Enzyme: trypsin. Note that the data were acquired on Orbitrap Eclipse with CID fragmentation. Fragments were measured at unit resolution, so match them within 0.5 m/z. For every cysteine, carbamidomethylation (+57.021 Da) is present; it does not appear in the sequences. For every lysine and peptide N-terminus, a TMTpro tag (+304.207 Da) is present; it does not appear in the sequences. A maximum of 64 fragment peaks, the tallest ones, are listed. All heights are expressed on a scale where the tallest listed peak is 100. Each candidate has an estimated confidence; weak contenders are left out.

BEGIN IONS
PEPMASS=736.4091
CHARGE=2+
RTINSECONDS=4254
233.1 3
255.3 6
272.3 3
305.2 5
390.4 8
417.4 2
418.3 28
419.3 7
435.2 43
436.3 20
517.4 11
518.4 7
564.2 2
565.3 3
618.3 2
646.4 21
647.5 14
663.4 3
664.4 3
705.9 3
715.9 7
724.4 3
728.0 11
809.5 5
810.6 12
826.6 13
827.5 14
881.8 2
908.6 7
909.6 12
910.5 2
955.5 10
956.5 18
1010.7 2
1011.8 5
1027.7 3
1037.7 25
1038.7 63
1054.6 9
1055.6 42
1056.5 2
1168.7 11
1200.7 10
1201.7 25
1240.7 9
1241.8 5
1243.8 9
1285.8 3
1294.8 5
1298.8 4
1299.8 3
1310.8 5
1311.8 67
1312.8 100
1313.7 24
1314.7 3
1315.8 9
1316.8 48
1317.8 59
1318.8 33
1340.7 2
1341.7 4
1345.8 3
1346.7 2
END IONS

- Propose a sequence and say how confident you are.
  - LVEYVEYPR	confident

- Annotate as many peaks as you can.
  272.3 y2
435.2 y3
564.2 y4
663.4 y5
826.6 y6
955.5 y7
1054.6 y8
418.3 b1
517.4 b2
646.4 b3
809.5 b4
908.6 b5
1037.7 b6
1200.7 b7
255.3 y2-NH3
390.4 a1
419.3 b1 M+1

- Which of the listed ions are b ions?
  b1, b2, b3, b4, b5, b6 and b7.

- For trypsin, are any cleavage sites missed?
  No.

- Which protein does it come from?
  CTP synthase (pyrG, A0A5P2CJ94), residues 507 to 515.

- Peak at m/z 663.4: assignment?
  m/z 663.4, ion y5, the last 5 residues (VEYPR), charge 1+.